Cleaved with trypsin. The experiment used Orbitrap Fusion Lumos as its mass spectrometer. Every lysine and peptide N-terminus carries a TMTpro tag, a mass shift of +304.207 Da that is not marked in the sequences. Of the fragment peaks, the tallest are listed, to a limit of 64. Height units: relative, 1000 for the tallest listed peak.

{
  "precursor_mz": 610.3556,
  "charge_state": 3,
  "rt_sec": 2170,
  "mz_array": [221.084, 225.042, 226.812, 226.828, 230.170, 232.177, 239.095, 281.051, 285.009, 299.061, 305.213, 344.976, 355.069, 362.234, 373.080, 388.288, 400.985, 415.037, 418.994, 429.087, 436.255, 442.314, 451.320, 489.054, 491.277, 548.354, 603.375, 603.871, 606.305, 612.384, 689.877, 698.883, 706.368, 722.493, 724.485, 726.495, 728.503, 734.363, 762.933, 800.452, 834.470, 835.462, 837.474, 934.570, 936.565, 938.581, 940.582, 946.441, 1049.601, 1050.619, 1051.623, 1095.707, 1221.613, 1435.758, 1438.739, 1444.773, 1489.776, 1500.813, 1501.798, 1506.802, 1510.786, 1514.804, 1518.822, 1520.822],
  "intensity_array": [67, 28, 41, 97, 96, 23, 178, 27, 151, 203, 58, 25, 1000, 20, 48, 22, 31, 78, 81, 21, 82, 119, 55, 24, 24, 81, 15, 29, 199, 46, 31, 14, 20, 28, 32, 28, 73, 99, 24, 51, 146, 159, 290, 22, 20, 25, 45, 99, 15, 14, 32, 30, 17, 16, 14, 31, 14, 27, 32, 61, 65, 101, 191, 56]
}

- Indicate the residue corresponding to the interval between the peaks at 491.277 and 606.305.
  For a gap of 115.028, the match is aspartate (D), with residue mass 115.027.

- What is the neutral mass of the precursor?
  Mass (neutral) 1828.045 Da, computed as (m/z − 1.00728) × 3.

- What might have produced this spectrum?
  {"GEDQPN(+0.98)KK": "high"}

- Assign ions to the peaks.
  - 305.213: whole tag
- 362.234: b_1
- 442.314: y_2++
- 451.320: y_1
- 491.277: b_2
- 548.354: y_4++
- 603.871: y_5-NH3++
- 606.305: b_3
- 612.384: y_5++
- 689.877: b_7++
- 706.368: a_4
- 734.363: b_4
- 946.441: b_6
- 1095.707: y_4

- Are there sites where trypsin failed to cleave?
  Missed cleavages: 1; C-terminal to K7.